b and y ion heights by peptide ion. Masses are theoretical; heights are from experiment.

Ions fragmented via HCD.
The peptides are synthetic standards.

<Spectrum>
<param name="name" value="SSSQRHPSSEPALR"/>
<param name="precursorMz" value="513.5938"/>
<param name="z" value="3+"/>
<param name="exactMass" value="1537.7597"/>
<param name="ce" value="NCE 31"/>
<mz_array>175.071 175.119 228.650 342.165 359.240 380.203 390.691 428.730 434.207 456.293 477.723 497.259 542.244 546.263 575.310 639.339 672.367 682.855 683.322 726.371 759.400 856.452 993.511</mz_array>
<intensity_array>9 48 7 18 3 3 4 100 19 49 3 28 16 20 7 9 31 30 71 9 24 17 15</intensity_array>
<assignment>"b2" "y1" "y4^2" "b6^2" "y3" "y7^2" "b7^2" "y8^2" "b8^2" "y4" "b9^2" "y9^2" "b10^2" "b5" "y10^2" "y11^2" "y6" "y12^2" "b6" "y13^2" "y7" "y8" "y9"</assignment>
</Spectrum>

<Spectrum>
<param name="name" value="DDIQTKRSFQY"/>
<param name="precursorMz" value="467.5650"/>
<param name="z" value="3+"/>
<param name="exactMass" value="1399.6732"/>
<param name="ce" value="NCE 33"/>
<mz_array>182.081 231.061 310.140 344.145 414.722 429.227 465.246 529.275 546.278 585.817 610.307 643.330 700.341 828.436 929.484 1057.542</mz_array>
<intensity_array>100 32 2 7 2 2 6 12 5 21 4 8 2 3 8 2</intensity_array>
<assignment>"y1" "b2" "y2" "b3" "y6^2" "b7^2" "y7^2" "y8^2" "b9^2" "y9^2" "b10^2" "y10^2" "y5" "y6" "y7" "y8"</assignment>
</Spectrum>

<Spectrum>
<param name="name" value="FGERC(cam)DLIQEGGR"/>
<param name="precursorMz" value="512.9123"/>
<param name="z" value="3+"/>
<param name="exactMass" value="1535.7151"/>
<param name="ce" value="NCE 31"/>
<mz_array>175.119 205.097 232.140 273.635 289.162 330.177 383.153 418.204 439.695 490.241 496.237 546.263 560.266 602.299 650.271 659.347 666.820 695.331 765.298 772.431 878.383 991.467 1119.525</mz_array>
<intensity_array>5 2 2 4 33 2 17 44 7 1 1 100 1 2 1 21 6 20 46 2 76 17 1</intensity_array>
<assignment>"y1" "b2" "y2" "y5^2" "y3" "y6^2" "b6^2" "y4" "b7^2" "b4" "b8^2" "y5" "b9^2" "y10^2" "b5" "y6" "y11^2" "y12^2" "b6" "y7" "b7" "b8" "b9"</assignment>
</Spectrum>

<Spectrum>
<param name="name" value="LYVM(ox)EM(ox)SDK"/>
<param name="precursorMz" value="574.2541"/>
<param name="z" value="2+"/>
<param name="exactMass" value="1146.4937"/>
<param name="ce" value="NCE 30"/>
<mz_array>147.113 262.140 277.155 349.172 376.223 386.646 436.180 496.207 517.712 523.258 625.250 652.301 772.285 871.354 1034.417</mz_array>
<intensity_array>17 4 72 5 6 3 33 4 22 3 20 3 54 100 24</intensity_array>
<assignment>"y1" "y2" "b2" "y3" "b3" "y6^2" "y7^2" "y4" "y8^2" "b4" "y5" "b5" "y6" "y7" "y8"</assignment>
</Spectrum>

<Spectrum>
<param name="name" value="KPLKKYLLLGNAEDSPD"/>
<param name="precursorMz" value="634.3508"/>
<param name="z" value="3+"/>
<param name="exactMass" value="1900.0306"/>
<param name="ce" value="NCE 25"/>
<mz_array>134.045 226.155 231.098 318.130 339.239 433.157 436.292 467.334 492.834 549.376 562.199 577.887 595.429 634.908 670.427 734.948 792.461 835.977 886.975 984.660 1097.745</mz_array>
<intensity_array>1 1 98 7 1 1 1 1 1 3 1 1 1 1 5 8 18 100 1 1 1</intensity_array>
<assignment>"y1" "b2" "y2" "y3" "b3" "y4" "b7^2" "b4" "b8^2" "b9^2" "y5" "b10^2" "b5" "b11^2" "b12^2" "b13^2" "b14^2" "b15^2" "y16^2" "b8" "b9"</assignment>
</Spectrum>

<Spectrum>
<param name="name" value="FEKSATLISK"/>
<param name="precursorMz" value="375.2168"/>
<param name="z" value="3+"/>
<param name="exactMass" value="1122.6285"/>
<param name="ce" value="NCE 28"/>
<mz_array>147.113 174.118 230.660 234.145 277.118 281.184 282.145 332.669 347.229 360.219 405.213 424.266 460.313 488.787 489.269 492.245 561.361 563.282 632.398 664.330 719.430 777.414</mz_array>
<intensity_array>37 3 7 100 8 2 2 5 74 3 4 9 43 6 7 36 12 9 3 22 20 6</intensity_array>
<assignment>"y1" "y3^2" "y4^2" "y2" "b2" "y5^2" "b5^2" "b6^2" "y3" "y7^2" "b3" "y8^2" "y4" "y9^2" "b9^2" "b4" "y5" "b5" "y6" "b6" "y7" "b7"</assignment>
</Spectrum>

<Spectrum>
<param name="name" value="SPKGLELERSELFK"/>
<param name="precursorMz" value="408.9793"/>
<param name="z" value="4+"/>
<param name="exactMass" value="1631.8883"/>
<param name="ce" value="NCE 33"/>
<mz_array>147.113 157.097 185.092 242.150 294.181 306.671 313.187 341.194 370.208 390.224 407.265 447.245 454.745 483.293 483.608 505.785 511.287 515.959 536.308 549.301 575.809 612.335 613.822 623.340 632.351 660.862 670.364 724.909 725.419 779.441 908.484 1010.563 1021.568 1150.610 1320.716</mz_array>
<intensity_array>91 23 9 2 58 4 9 3 35 23 17 1 76 58 5 2 100 12 1 2 25 35 6 8 5 53 2 34 22 6 6 2 4 3 2</intensity_array>
<assignment>"y1" "b3^2" "b2" "b5^2" "y2" "b6^2" "b3" "y8^3" "b4" "y6^2" "y3" "b12^3" "y7^2" "b5" "y12^3" "b9^2" "y8^2" "y13^3" "y4" "b10^2" "y9^2" "b6" "b11^2" "y5" "y10^2" "y11^2" "b12^2" "y12^2" "b7" "y6" "y7" "b9" "y8" "y9" "y11"</assignment>
</Spectrum>